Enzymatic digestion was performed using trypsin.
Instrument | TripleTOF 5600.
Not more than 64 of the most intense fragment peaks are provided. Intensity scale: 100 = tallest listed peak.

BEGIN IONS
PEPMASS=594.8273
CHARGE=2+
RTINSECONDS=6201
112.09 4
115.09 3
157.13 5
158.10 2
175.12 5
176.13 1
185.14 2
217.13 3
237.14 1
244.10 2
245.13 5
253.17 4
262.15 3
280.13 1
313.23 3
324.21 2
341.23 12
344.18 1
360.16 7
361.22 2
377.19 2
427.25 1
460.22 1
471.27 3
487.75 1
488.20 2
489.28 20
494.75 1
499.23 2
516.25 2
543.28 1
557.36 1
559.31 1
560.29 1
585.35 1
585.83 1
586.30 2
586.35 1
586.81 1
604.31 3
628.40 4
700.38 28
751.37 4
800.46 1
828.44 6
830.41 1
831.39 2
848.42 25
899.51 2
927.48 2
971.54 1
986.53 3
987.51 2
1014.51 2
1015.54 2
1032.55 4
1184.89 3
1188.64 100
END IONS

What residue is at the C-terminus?
Arginine, written R.

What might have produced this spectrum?
ALRPFDQVSR, probability 99%

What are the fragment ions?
{"a2": 157.13, "y1-NH3": 158.10, "y1": 175.12, "y2-NH3": 245.13, "y2": 262.15, "a3": 313.23, "b3-NH3": 324.21, "b3": 341.23, "internal-PFD": 360.16, "y3": 361.22, "y4-H2O": 471.27, "y4": 489.28, "a5": 557.36, "y9++": 559.31, "b5": 585.35, "parent-H2O++": 585.83, "y5-H2O": 586.30, "y5": 604.31, "b6": 700.38, "y6": 751.37, "b7": 828.44, "y7-H2O": 830.41, "y7-NH3": 831.39, "y7": 848.42, "y8-H2O": 986.53, "y8-NH3": 987.51}

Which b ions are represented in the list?
b3, b5, b6 and b7.

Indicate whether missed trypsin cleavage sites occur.
Count: 0.

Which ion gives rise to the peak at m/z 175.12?
What appears at m/z 175.12 is y1, namely the last residue (R), charge 1+.

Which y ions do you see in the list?
y1, y2, y3, y4, y5, y6, y7 and y9.